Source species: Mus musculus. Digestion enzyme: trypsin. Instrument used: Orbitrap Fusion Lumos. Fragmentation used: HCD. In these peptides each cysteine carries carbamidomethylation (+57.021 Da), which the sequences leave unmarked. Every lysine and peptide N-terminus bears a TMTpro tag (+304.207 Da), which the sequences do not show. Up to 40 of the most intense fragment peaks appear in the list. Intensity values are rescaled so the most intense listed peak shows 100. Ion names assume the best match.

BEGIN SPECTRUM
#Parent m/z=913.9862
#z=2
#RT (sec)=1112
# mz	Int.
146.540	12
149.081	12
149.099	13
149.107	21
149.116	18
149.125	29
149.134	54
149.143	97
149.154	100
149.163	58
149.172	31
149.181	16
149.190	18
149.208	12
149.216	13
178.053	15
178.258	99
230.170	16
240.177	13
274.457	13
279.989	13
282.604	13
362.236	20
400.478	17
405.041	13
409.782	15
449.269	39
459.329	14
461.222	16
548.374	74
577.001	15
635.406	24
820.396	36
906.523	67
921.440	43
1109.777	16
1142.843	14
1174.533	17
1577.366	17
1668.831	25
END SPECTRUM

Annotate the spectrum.
y2 +PK = 548.374 | y3 +S = 635.406 | y6 +PSS = 906.523 | b1 +G = 362.236 | b2 +S = 449.269 | b5 +PCN = 820.396 | b6 +T = 921.440

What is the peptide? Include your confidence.
GSPCNTPSSSPK, almost certain

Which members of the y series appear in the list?
y2, y3 and y6.

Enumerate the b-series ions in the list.
b1, b2, b5 and b6.

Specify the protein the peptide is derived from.
Transforming, acidic coiled-coil containing protein 2 (Tacc2, E9Q8T1), residues 865 to 876.

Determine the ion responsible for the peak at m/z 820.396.
The identity of the m/z 820.396 peak is b5: the first 5 residues (GSPCN), charge 1+.